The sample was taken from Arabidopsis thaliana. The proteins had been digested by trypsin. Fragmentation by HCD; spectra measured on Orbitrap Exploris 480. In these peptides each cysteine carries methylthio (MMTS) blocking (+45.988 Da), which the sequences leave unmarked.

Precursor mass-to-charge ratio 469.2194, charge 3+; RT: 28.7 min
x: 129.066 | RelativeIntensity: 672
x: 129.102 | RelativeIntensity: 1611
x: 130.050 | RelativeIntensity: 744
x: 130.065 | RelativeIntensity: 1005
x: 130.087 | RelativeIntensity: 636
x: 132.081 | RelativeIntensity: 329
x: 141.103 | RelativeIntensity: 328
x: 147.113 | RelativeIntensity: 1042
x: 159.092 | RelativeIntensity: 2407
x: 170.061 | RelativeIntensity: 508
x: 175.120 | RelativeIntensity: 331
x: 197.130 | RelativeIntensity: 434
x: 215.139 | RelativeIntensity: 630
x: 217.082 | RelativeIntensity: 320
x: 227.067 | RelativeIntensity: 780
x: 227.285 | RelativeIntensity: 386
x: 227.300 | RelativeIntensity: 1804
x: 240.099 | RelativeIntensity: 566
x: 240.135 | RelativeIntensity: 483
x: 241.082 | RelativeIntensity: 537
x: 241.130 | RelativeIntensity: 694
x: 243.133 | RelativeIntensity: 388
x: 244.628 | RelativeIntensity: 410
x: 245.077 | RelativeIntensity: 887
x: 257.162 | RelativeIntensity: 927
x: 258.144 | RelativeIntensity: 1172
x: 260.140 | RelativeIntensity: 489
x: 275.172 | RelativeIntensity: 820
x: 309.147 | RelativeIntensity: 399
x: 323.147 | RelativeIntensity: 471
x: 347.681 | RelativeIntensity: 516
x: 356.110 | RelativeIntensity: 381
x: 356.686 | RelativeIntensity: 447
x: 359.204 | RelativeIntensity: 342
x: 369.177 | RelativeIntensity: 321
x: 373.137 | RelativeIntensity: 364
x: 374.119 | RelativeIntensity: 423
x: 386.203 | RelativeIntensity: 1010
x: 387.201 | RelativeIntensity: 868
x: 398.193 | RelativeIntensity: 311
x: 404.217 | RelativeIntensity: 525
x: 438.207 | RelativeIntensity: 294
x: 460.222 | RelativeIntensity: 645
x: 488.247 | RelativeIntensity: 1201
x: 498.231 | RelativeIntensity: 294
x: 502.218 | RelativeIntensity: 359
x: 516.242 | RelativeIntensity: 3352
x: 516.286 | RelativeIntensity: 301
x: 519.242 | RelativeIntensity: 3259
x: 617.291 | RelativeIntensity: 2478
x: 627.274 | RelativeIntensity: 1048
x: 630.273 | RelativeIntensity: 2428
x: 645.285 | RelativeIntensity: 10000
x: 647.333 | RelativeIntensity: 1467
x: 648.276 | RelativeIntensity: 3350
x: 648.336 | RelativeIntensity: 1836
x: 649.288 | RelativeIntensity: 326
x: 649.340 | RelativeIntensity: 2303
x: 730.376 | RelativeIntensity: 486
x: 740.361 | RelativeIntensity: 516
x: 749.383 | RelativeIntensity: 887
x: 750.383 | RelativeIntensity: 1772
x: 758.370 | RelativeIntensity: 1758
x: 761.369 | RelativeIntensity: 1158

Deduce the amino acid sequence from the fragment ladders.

The precursor ion (m/z 469.2194, charge 3+) has a neutral mass of 1404.636 Da.

For the y series, read from the C-terminus and start from water plus a proton (19.018):
y1 147.113: +128.095 = K
y2 275.172: +128.059 = Q
y3 404.217: +129.045 = E
y4 519.242: +115.025 = D
y6 761.369: +242.127 = possibly E + L/I, or K + N (order not shown)
Last y ion to whole peptide (MH+): 644.27 = an open gap

The b-ion series, read from the N-terminus, with a start of 1.007 (one proton):
b? 387.201: +386.194 = an open gap
b? 516.242: +129.041 = E
b? 645.285: +129.043 = E
b? 758.370: +113.085 = L/I

b 758.370 plus y 519.242 differs from the neutral mass plus two protons by 129.04 = E

That gives [gap 386.194]EELEDEQK; these steps do not settle the rest. I and L are not distinguished.

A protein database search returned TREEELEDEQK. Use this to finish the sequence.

The gap of 386.194 is TRE, calculated 386.191.
The peptide's calculated mass is 1404.637 Da.

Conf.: confident, 99%
Fragment ions: 147.11 y1+; 275.17 y2+; 404.22 y3+; 519.24 y4+; 761.37 y6+; 387.20 b3+; 516.24 b4+; 645.29 b5+; 323.15 b5++; 758.37 b6+; 630.27 b10++; 129.10 y1-H2O+; 130.09 y1-NH3+; 257.16 y2-H2O+; 258.14 y2-NH3+; 386.20 y3-H2O+; 502.22 y4-NH3+; 241.13 b2-NH3+; 498.23 b4-H2O+; 627.27 b5-H2O+; 740.36 b6-H2O+; 359.20 a3+; 488.25 a4+; 617.29 a5+; 730.38 a6+; 215.14 internal EL-CO; 217.08 internal ED-CO; 227.07 internal ED-H2O; 243.13 internal EL; 245.08 internal ED; 356.11 internal EDE-H2O; 373.14 internal DEQ; 374.12 internal EDE